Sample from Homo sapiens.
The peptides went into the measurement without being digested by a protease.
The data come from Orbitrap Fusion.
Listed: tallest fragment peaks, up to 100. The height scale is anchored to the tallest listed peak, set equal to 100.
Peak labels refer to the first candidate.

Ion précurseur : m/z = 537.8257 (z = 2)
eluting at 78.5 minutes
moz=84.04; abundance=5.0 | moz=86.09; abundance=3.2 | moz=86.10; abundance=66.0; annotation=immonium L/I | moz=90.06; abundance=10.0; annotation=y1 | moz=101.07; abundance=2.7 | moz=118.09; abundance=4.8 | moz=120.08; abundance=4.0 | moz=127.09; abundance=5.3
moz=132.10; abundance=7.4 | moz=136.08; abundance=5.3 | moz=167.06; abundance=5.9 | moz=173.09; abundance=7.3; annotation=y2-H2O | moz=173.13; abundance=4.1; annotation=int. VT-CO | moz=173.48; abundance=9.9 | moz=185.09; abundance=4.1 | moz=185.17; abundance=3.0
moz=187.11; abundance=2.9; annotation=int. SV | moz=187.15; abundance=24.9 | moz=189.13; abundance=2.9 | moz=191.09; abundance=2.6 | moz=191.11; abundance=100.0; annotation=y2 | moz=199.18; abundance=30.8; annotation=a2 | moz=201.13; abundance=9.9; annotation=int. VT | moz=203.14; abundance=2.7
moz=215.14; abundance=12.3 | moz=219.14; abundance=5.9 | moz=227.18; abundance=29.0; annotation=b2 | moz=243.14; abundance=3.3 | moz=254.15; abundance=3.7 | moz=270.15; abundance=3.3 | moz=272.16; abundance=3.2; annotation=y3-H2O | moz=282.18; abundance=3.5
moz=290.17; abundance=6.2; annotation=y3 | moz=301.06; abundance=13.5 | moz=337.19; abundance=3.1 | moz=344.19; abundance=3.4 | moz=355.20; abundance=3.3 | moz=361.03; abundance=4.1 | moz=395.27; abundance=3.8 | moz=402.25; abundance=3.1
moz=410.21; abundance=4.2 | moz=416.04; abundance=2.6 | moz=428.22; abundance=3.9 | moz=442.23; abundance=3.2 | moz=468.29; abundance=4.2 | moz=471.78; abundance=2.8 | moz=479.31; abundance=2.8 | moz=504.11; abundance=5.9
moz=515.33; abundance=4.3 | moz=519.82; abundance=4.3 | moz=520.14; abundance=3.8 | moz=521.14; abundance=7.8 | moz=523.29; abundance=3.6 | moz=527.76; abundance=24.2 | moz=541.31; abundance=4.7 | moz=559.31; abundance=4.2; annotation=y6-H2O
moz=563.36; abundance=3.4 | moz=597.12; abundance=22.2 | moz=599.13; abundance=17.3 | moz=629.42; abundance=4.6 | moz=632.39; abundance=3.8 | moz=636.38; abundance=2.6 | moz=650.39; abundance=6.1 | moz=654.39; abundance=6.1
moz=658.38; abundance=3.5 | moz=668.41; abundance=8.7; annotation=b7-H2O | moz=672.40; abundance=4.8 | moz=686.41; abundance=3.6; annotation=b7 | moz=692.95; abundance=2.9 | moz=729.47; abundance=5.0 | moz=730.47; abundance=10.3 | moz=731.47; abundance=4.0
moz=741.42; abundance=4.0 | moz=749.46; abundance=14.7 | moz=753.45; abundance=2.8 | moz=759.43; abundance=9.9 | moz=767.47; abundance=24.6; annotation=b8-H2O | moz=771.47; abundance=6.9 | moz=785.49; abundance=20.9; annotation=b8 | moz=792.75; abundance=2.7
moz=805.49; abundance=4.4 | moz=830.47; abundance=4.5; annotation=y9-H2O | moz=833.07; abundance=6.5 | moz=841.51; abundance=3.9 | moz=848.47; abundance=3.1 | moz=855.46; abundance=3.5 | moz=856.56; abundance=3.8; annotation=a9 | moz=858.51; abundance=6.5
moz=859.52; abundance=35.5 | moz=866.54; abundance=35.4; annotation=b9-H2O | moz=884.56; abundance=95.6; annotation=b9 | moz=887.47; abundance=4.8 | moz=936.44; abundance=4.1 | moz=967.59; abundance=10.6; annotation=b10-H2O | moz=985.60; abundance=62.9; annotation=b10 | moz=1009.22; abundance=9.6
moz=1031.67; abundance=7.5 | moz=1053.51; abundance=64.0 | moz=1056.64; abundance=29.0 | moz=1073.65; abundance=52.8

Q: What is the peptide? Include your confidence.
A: ILLGTTSVVTA
Estimated confidence: very high, 99%
Probable co-eluting peptide: TLETIINRL (2+, m/z 536.82): y1 132.10, b2 215.14, b3 344.19, y3 402.25, y4 515.33, y6 729.47, y7 858.51